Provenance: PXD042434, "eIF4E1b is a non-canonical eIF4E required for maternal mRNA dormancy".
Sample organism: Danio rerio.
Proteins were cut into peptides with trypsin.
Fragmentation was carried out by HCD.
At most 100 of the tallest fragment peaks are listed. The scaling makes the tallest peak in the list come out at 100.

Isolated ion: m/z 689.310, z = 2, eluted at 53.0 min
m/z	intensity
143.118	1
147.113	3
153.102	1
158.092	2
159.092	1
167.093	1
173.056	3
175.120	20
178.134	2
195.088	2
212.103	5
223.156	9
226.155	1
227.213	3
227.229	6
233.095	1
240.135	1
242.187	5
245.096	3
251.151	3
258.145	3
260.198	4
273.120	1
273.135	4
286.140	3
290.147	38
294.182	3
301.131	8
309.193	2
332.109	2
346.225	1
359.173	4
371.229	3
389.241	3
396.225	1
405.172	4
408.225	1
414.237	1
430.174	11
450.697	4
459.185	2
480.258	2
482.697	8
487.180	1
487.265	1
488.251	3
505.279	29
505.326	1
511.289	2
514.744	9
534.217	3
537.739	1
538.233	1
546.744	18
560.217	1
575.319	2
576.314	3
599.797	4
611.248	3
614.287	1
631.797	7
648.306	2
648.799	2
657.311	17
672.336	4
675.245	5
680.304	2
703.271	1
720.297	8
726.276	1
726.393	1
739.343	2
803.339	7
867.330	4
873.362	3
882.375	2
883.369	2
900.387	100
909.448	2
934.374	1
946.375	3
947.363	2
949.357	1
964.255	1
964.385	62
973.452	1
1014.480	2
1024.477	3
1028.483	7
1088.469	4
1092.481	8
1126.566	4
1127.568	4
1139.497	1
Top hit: DGIKPM[Oxidation]WEDDR
Estimated confidence: 0.99
Mods: oxidation on M6 | Calculated mass: 1376.6031 Da | Bond coverage: 10 of 10 | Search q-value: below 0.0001 | Measured neutral mass: 1376.605 Da
Marked peaks:
- y1-NH3, 158.092
- imm W, 159.092
- b2, 173.056
- y1, 175.120
- a3, 258.145
- y2-NH3, 273.120
- b3, 286.140
- y2, 290.147
- b4-H2O, 396.225
- y3, 405.172
- b4, 414.237
- y7-CH4SO++, 450.697
- y7++, 482.697
- b5, 511.289
- y8-CH4SO++, 514.744
- y4, 534.217
- y8-H2O++, 537.739
- y8-NH3++, 538.233
- y8++, 546.744
- internal PM[Oxidation]WE, 560.217
- y10-CH4SO++, 599.797
- y10++, 631.797
- precursor-CH4SO++, 657.311
- internal PM[Oxidation]WED, 675.245
- precursor-H2O++, 680.304
- y5-NH3, 703.271
- y5, 720.297
- y6-CH4SO, 803.339
- y6, 867.330
- y7-CH4SO, 900.387
- b8-CH4SO, 909.448
- y7-H2O, 946.375
- y7-NH3, 947.363
- y7, 964.385
- b8, 973.452
- b9-CH4SO, 1024.477
- y8-CH4SO, 1028.483
- b9, 1088.469
- y8, 1092.481
- b10-CH4SO, 1139.497